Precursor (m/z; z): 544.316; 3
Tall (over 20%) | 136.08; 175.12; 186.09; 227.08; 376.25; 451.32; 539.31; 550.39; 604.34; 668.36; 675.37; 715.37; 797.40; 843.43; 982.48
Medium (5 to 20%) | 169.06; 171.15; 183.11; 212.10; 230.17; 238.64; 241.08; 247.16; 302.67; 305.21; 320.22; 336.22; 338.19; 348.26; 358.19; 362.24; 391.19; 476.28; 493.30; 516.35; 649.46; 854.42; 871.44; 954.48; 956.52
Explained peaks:
- y1, 451.32
- y2, 550.39
- b3, 668.36
- b2, 539.31
- b4, 797.40
- b1, 376.25
- b6, 982.48
- internal-GQ, 186.09
- Imm-Y, 136.08
- cleaved tag, 305.21
- y3, 649.46
- b5, 854.42
- a6, 954.48
- a1, 348.26
Possible peptides:
1. (tmtpro)-AYEEGQVVK(tmtpro): 99%
Modifications: a TMTpro tag on the N-terminus and a TMTpro tag on K9; Molecular formula: C61[13C]14H121N13[15N]4O22; Bonds covered: 8 of 8; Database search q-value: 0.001; Observed mass: 1629.926 Da

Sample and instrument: Proteins were subjected to digestion with trypsin. Mass spectrometer: Orbitrap Exploris 480. Peaks come from MaxQuant's processed lists, in which most multiply charged fragments are given as 1+.